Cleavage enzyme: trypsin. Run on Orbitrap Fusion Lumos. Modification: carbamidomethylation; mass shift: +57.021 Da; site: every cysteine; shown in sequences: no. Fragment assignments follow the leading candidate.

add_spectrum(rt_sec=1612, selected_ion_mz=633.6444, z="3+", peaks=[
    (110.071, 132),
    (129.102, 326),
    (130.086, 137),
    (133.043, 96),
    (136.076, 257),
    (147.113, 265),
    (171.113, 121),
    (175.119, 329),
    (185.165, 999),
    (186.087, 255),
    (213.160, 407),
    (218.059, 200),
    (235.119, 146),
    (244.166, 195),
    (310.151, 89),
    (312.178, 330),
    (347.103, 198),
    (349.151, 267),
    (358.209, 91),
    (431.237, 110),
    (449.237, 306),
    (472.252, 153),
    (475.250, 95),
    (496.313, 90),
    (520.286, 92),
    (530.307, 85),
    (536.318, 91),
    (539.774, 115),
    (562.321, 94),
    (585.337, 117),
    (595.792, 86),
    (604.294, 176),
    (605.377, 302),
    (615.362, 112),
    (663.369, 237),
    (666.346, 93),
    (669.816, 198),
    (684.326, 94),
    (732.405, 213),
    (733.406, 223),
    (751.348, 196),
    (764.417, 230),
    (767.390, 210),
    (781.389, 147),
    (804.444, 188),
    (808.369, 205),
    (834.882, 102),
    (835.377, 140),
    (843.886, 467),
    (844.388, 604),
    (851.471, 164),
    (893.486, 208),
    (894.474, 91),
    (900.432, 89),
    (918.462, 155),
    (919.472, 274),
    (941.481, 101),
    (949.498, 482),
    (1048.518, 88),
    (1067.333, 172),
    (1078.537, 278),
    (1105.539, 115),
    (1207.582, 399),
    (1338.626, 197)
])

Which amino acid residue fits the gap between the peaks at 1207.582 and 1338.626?
With a residue mass of 131.040, methionine (M) matches the gap of 131.044.

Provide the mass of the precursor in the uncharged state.
Applying (m/z − 1.00728) × 3 yields 1897.911 Da.

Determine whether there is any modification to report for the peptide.
Modifications to report: none.

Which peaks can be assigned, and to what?
175.119  y1 +R
312.178  y2 +H
449.237  y3 +H
562.321  y4 +L
663.369  y5 +T
764.417  y6 +T
949.498  y8 +GQ
475.250  y8^2
1078.537  y9 +E
539.774  y9^2
1207.582  y10 +E
604.294  y10^2
1338.626  y11 +M
669.816  y11^2
751.348  y12^2 +Y
808.369  y13^2 +N
843.886  y14^2 +A
900.432  y15^2 +I
213.160  b2 +VI
834.882  y14-H2O^2
835.377  y14-NH3^2
185.165  a2
186.087  int(AN)
349.151  int(ANY)
110.071  imm H
136.076  imm Y
844.388  y14^2 isotope

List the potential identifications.
1) VIANYMEEGQTTLHHR: 99%

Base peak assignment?
Peak m/z 185.165 -> a2: the first 2 residues (VI), charge 1+, minus CO.

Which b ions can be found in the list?
b2.